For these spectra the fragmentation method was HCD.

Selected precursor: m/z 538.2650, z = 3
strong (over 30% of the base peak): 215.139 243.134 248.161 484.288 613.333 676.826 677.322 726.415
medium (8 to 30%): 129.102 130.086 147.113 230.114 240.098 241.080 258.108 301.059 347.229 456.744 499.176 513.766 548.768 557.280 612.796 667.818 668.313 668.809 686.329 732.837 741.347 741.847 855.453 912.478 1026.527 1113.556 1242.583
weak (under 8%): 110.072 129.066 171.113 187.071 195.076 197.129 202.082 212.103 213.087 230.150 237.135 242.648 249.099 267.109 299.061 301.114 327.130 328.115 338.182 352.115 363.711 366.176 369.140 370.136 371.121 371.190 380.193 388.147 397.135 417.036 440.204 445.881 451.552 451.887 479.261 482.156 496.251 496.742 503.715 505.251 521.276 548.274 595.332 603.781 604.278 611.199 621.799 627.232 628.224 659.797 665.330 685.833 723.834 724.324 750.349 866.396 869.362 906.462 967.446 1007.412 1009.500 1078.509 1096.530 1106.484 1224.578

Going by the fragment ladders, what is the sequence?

With m/z 538.2650 and charge 3+, the precursor has a neutral mass of 1611.773 Da.

y ladder from the C-terminus, baseline water + proton = 19.018:
y1 147.113: +128.095 = K
y2 248.161: +101.048 = T
y3 347.229: +99.068 = V
y4 484.288: +137.059 = H
y5 613.333: +129.045 = E
y6 726.415: +113.082 = L/I
y7 855.453: +129.038 = E
y8 912.478: +57.025 = G
y9 1026.527: +114.049 = N
y10 1113.556: +87.029 = S
Beyond the last y ion, up to the whole peptide (MH+): 499.22 = residues left unassigned

b ions, from the N-terminus, starting at a proton (1.007):
b2 243.134: +242.127 = a gap that fits E + L/I, or K + N (order open)
b3 371.190: +128.056 = Q

Joining the ladders at b 371.190 and y 1113.556: 129.04 = E

Reading, N- to C-terminus: <242.127>QESNGELEHVTK (unresolved stretches are given as masses). I and L are not distinguished.

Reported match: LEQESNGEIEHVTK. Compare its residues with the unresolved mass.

The gap of 242.127 is LE, calculated 242.127.
Total: 1611.774 Da calculated, 1611.773 Da from the precursor.

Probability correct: 99%
Peak annotations: 110.072 (imm. H); 129.102 (y1-18); 130.086 (y1-17); 147.113 (y1); 187.071 (GE internal); 202.082 (SN internal); 215.139 (a2); 230.114 (EQ-28 internal); 230.150 (y2-18); 237.135 (HV internal); 240.098 (EQ-18 internal); 242.648 (y4(2+)); 243.134 (b2); 248.161 (y2); 249.099 (EH-18 internal); 258.108 (EQ internal); 267.109 (EH internal); 301.114 (NGE internal); 338.182 (HVT internal); 347.229 (y3); 363.711 (y6(2+)); 366.176 (EHV internal); 371.190 (b3); 380.193 (IEH internal); 388.147 (ESNG internal); 456.744 (y8(2+)); 479.261 (IEHV internal); 484.288 (y4); 505.251 (y9-17(2+)); 513.766 (y9(2+)); 548.274 (y10-18(2+)); 548.768 (y10-17(2+)); 557.280 (y10(2+)); 612.796 (y11-18(2+)); 613.333 (y5); 621.799 (y11(2+)); 676.826 (y12-18(2+)); 677.322 (y12-17(2+)); 685.833 (y12(2+)); 686.329 (y12(2+) 13C); 726.415 (y6); 741.347 (y13-18(2+)); 741.847 (y13-17(2+)); 750.349 (y13(2+)); 855.453 (y7); 869.362 (b8-18); 912.478 (y8); 1009.500 (y9-17); 1026.527 (y9); 1096.530 (y10-17); 1113.556 (y10); 1224.578 (y11-18)